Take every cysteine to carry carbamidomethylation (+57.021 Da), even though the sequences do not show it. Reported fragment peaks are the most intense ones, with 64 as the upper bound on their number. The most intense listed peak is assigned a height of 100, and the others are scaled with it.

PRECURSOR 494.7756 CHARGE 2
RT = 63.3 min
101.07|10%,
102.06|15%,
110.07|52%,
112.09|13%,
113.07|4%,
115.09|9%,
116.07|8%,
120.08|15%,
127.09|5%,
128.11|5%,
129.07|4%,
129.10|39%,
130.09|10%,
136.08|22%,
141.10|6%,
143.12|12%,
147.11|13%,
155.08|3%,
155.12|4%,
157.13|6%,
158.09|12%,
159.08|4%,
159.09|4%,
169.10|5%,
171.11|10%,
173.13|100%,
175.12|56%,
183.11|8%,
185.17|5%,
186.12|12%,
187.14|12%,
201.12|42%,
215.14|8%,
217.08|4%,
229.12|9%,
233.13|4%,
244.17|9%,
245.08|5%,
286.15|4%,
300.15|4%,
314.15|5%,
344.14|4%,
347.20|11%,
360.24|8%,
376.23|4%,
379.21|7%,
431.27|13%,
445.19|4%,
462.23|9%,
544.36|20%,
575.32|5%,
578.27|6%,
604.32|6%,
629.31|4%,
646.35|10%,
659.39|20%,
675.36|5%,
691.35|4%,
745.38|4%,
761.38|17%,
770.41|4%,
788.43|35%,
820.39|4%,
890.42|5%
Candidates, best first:
1) SLEDLAGKR [0.99]
PTMs: none | Chemical formula: C41H73N13O15 | Monoisotopic mass: 987.5349 Da | Mass error: +1.8 ppm | Backbone bonds with an ion: 6 of 8 | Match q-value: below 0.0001 | Order taken from the database: S1-L2, G7-K8
Peak annotations: 101.07 int(AG-CO), 102.06 imm E, 112.09 imm R-NH3, 129.07 int(AG), 158.09 y1-NH3, 173.13 a2, 175.12 y1, 183.11 b2-H2O, 186.12 int(GK), 201.12 b2, 217.08 int(ED-CO), 229.12 int(DL), 245.08 int(ED), 300.15 int(DLA), 360.24 y3, 431.27 y4, 445.19 b4, 544.36 y5, 659.39 y6, 770.41 y7-H2O, 788.43 y7

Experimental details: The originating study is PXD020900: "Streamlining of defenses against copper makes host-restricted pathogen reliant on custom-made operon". The material is from Bordetella bronchiseptica. Protease for the digest: trypsin. The data come from Q Exactive.